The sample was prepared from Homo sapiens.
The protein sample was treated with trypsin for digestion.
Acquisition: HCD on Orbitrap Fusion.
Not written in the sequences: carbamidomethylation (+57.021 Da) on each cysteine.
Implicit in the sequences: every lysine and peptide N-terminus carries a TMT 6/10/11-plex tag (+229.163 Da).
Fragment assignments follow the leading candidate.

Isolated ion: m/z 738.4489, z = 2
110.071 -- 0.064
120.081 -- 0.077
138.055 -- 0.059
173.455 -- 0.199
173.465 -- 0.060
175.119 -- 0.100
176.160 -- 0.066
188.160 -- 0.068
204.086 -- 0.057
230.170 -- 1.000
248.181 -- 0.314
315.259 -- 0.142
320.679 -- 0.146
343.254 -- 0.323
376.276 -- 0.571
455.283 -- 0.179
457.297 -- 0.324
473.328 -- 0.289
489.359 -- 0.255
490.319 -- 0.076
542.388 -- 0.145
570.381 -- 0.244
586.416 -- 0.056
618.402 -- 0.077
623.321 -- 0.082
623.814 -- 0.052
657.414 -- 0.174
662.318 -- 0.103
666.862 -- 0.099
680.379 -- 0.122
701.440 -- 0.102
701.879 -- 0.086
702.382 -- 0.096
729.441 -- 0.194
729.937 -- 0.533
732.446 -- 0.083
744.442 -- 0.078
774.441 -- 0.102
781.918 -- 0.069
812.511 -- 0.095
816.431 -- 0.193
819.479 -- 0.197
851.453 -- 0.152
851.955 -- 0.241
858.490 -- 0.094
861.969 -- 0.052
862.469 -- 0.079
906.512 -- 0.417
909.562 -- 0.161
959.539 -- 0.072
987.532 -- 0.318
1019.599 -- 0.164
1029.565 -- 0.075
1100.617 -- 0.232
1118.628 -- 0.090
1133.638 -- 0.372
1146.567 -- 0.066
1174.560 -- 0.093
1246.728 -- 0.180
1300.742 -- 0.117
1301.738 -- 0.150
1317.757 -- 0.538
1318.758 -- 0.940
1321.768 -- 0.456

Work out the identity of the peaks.
  376.276 y1 +K
  489.359 y2 +L
  618.402 y3 +E
  732.446 y4 +N
  819.479 y5 +S
  906.512 y6 +S
  1019.599 y7 +L
  1133.638 y8 +N
  343.254 b1 +L
  457.297 b2 +N
  570.381 b3 +L
  657.414 b4 +S
  744.442 b5 +S
  858.490 b6 +N
  987.532 b7 +E
  1100.617 b8 +L
  315.259 a1
  542.388 a3
  959.539 a7
  729.441 prec-18^2
  729.937 prec-17^2
  230.170 whole tag

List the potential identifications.
1. LNLSSNELK, 99%

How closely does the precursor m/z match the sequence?
m/z calculated: 738.4453. Resulting error: +4.8 ppm.

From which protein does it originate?
Leucine-rich repeat-containing protein 40 (LRRC40, Q9H9A6), residues 202 to 210.

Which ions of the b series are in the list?
b1, b2, b3, b4, b5, b6, b7 and b8.